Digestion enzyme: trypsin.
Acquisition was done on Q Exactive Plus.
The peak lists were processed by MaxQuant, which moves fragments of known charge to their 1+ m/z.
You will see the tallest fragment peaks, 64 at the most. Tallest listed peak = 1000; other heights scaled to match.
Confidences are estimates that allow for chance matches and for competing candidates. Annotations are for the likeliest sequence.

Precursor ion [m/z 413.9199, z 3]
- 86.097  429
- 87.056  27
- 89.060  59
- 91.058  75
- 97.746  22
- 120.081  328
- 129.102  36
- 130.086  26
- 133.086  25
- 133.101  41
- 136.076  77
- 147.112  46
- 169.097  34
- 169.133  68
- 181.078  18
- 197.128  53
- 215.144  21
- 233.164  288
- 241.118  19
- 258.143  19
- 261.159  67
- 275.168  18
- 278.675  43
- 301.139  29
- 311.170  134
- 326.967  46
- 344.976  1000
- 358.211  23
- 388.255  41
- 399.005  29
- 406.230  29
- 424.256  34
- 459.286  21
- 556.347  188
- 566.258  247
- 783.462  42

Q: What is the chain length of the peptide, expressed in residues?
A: Its length is 11 residues.

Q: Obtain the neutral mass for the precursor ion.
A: 1238.738 Da; that is (m/z − 1.00728) times 3.

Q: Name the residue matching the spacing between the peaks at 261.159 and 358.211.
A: The distance between the peaks is 97.052, which fits the residue mass of proline (P), 97.053.

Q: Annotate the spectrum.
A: y1+ +K 147.11, y2+ +Q 275.17, y3+ +L 388.26, y4+ +A 459.29, y5+ +P 556.35, y5++ 278.68, y7+ +NL 783.46, b2+ +IF 261.16, b3+ +P 358.21, y1-H2O+ 129.10, y1-NH3+ 130.09, y2-NH3+ 258.14, a2+ 233.16, internal PA 169.10, internal PV-CO 169.13, internal PV 197.13, internal PVN 311.17, internal PVNL 424.26, imm. L/I 86.10, imm. N 87.06, imm. F 120.08

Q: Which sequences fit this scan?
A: IFPVNLPALQK (prob. 99%)

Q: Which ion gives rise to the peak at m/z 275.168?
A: The ion y2+ gives the peak at m/z 275.168; it corresponds to the last 2 residues (QK), charge 1+.

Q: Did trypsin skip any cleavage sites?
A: There are none.